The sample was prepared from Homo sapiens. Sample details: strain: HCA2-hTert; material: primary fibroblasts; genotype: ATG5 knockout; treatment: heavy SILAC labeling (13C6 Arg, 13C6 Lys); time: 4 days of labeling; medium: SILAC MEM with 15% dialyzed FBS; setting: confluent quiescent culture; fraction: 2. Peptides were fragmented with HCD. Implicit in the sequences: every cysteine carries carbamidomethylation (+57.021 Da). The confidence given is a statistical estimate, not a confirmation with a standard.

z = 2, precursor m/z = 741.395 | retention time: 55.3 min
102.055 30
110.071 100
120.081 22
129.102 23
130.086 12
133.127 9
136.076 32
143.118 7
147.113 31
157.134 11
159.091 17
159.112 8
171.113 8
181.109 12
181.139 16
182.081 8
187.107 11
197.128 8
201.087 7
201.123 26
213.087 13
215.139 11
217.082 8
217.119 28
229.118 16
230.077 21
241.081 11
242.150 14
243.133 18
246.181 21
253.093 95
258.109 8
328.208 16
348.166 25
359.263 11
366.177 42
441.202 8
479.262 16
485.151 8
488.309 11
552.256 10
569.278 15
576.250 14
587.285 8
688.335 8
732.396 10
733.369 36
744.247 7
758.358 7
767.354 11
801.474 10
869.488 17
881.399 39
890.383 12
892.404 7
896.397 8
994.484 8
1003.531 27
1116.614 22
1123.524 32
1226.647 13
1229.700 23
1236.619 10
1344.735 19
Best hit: HDIISDAEIEIVK
How sure: confident
Theoretical neutral mass: 1480.7773 Da | Share of listed intensity explained: 60% | Backbone bonds with an ion: 10 of 12 | Protein's organism: Homo sapiens
Explained peaks: {"y1 +K": 147.113, "y2 +V": 246.181, "y3 +I": 359.263, "y4 +E": 488.309, "y7 +AEI": 801.474, "y9 +SD": 1003.531, "y10 +I": 1116.614, "y11 +I": 1229.700, "y12 +D": 1344.735, "b2 +HD": 253.093, "b3 +I": 366.177, "b4 +I": 479.262, "b8": 881.399, "b8^2": 441.202, "b9 +I": 994.484, "b10 +E": 1123.524, "b11 +I": 1236.619, "y1-H2O": 129.102, "y1-NH3": 130.086, "b3-H2O": 348.166, "prec-H2O^2": 732.396, "internal AE": 201.087, "internal IS": 201.123, "internal EI-CO": 215.139, "internal DI": 229.118, "internal EI": 243.133, "imm(E)": 102.055, "imm(H)": 110.071}